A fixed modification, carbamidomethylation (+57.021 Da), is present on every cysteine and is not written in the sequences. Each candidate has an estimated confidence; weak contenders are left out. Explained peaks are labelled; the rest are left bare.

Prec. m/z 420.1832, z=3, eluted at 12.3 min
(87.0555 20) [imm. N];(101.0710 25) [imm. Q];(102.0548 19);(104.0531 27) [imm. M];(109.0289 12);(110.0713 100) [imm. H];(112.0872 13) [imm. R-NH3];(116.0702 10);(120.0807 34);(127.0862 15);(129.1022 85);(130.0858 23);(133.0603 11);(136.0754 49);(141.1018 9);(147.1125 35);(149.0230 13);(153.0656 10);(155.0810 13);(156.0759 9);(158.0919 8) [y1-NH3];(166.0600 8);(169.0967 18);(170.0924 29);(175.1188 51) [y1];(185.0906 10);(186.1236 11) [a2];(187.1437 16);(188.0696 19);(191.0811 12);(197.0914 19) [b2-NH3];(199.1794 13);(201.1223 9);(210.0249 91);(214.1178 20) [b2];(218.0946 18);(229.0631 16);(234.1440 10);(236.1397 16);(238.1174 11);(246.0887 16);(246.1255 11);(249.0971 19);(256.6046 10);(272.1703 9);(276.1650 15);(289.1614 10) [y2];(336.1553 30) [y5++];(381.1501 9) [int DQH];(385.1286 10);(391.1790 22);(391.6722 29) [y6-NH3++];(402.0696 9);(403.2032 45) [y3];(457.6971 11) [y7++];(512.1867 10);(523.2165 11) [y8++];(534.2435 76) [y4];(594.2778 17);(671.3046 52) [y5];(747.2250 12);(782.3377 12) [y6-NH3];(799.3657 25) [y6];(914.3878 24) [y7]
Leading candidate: VNMDQHMNNR
Estimated probability: 90%
Mods: none
Monoisotopic mass: 1257.5343 Da
Bonds covered: 8 of 9
Measured neutral mass: 1257.528 Da

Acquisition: Organism(s): Plasmodium falciparum 3D7. Interaction partners of the Plasmodium falciparum RING-box protein Rbx1 were identified by Myc-Trap immunoprecipitation from parasites episomally expressing myc-tagged PfRbx1. Wild type D10 parasites processed the same way served as the control, with three experiments each. Recorded for this sample: treatment: Myc-Trap immunoprecipitation; extract: anti-Myc immunoprecipitate eluate. Protease for the digest: trypsin. Mass spectrometer Q Exactive HF, fragmentation HCD.